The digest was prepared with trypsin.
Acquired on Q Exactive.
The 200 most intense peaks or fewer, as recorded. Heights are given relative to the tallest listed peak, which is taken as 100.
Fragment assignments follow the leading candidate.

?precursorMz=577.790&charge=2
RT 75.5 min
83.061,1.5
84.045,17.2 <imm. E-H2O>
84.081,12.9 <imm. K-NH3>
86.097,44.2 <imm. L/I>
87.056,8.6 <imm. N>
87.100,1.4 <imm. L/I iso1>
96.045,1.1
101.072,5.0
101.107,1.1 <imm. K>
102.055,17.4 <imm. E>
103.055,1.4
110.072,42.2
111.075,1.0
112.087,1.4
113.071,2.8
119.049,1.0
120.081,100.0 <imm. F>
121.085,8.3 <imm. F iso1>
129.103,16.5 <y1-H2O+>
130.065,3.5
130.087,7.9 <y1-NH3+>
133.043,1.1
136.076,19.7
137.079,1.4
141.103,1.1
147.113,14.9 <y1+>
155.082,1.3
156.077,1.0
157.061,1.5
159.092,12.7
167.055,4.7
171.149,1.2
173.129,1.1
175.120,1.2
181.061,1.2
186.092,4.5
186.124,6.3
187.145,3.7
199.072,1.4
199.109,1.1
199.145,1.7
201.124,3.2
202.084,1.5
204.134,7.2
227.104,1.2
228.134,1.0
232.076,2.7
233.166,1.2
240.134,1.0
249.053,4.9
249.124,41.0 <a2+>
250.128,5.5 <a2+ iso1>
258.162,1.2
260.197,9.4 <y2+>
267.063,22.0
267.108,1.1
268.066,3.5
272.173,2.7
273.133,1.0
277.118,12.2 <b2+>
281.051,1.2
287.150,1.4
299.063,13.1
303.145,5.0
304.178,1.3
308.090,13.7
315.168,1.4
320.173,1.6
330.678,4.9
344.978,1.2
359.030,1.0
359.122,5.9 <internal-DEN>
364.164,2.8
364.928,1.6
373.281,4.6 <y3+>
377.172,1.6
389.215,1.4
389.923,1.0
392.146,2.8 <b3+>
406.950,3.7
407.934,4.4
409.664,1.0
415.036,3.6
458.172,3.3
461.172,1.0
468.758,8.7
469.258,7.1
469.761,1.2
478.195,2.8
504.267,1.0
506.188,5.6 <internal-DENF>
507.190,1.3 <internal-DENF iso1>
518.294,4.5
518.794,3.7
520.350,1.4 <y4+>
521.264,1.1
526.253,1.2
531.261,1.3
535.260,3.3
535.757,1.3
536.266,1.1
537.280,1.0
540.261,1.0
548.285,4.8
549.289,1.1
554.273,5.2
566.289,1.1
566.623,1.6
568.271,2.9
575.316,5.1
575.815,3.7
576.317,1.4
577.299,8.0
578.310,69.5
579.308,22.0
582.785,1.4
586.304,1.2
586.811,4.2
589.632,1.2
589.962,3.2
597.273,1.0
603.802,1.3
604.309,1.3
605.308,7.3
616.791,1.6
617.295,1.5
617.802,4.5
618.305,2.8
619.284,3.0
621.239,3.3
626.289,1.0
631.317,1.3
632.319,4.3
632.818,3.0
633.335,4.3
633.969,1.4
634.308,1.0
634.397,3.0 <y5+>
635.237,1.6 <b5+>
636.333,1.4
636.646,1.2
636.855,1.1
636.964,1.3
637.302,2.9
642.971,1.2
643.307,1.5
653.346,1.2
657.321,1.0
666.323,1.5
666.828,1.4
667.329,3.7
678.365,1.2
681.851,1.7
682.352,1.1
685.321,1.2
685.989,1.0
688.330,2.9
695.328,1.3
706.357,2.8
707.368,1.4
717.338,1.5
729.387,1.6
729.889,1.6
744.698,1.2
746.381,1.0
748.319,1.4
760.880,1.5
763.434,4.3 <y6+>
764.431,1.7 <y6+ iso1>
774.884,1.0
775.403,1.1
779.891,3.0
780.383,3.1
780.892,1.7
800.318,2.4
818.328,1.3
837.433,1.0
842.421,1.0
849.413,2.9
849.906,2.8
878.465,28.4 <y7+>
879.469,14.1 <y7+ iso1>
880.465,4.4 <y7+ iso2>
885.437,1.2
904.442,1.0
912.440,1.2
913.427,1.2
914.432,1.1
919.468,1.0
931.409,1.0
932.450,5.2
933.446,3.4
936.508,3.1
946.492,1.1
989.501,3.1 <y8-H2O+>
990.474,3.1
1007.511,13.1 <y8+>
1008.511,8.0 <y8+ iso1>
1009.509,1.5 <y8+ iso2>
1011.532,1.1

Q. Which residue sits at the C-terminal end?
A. Lysine (K)

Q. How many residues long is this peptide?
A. A total of 9 residues.

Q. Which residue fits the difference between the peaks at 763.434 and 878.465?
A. Difference 115.031, in line with aspartate (D) (residue mass 115.027).

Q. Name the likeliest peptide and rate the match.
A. FEDENFILK (85%) / FEDENFLLK (15%)